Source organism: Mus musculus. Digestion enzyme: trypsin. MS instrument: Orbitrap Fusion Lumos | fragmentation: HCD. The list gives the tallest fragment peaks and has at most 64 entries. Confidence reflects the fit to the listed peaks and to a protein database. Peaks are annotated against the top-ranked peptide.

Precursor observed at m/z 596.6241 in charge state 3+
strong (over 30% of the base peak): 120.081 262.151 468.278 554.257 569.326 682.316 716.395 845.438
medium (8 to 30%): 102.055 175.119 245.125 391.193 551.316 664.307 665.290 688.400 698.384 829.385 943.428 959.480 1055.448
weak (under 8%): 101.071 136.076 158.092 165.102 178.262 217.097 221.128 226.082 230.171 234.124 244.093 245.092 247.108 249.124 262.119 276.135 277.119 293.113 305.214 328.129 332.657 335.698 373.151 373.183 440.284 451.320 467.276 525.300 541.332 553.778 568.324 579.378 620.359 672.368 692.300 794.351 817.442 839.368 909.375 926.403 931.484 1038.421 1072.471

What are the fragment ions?
175.119: y1 +R
262.151: y2 +S
391.193: y3 +E
554.257: y4 +Y
682.316: y5 +Q
829.385: y6 +F
943.428: y7 +N
1072.471: y8 +E
468.278: b1 +(tmtpro)-Y
569.326: b2 +T
716.395: b3 +F
845.438: b4 +E
959.480: b5 +N
158.092: y1-NH3
245.125: y2-NH3
373.183: y3-H2O
664.307: y5-H2O
665.290: y5-NH3
332.657: y5-H2O++
926.403: y7-NH3
1055.448: y8-NH3
551.316: b2-H2O
698.384: b3-H2O
440.284: a1
541.332: a2
688.400: a3
817.442: a4
931.484: a5
221.128: int(TF-CO)
226.082: int(EN-H2O)
234.124: int(NF-CO)
244.093: int(EN)
249.124: int(TF)
262.119: int(NF)
276.135: int(FQ)
277.119: int(FE)
293.113: int(YE)
101.071: Q immonium
102.055: E immonium
120.081: F immonium
136.076: Y immonium
305.214: cleaved tag

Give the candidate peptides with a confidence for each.
(tmtpro)-YTFENFQYESR
Est. probability: 0.99

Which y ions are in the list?
y1, y2, y3, y4, y5, y6, y7 and y8.